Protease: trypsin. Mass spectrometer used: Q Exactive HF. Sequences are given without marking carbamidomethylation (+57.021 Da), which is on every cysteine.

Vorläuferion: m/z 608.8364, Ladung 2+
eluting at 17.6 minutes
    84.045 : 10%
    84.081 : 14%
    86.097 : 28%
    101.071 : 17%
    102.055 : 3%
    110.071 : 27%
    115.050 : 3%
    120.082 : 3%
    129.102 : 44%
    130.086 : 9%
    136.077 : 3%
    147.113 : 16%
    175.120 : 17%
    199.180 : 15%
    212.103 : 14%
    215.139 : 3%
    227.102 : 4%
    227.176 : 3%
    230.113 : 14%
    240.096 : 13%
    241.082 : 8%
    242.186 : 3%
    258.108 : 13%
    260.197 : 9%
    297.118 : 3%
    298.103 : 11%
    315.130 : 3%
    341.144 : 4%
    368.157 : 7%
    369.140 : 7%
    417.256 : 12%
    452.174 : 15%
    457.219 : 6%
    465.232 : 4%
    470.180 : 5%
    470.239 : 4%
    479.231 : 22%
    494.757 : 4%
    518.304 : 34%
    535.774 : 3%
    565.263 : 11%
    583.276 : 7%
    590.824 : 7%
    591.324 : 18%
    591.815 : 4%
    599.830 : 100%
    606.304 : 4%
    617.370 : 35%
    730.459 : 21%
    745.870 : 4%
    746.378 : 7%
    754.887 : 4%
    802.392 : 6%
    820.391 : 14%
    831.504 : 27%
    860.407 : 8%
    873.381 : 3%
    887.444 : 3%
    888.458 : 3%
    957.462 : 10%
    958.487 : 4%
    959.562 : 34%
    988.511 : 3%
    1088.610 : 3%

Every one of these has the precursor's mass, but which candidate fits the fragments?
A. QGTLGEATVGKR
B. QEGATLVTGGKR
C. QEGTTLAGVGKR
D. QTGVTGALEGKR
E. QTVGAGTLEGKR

B; QEGATLVTGGKR.

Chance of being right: 99%
Assignments:
84.045  imm E-H2O
84.081  imm K-NH3
86.097  imm L/I
101.071  a1
102.055  imm E
115.050  int(GG)
175.120  y1
215.139  int(TL)
230.113  a2
240.096  b2-H2O
241.082  b2-NH3
258.108  b2
297.118  b3-H2O
298.103  b3-NH3
315.130  b3
368.157  b4-H2O
369.140  b4-NH3
417.256  y4
518.304  y5
583.276  b6-NH3
599.830  prec-H2O 2+
617.370  y6
730.459  y7
831.504  y8
959.562  y10
1088.610  y11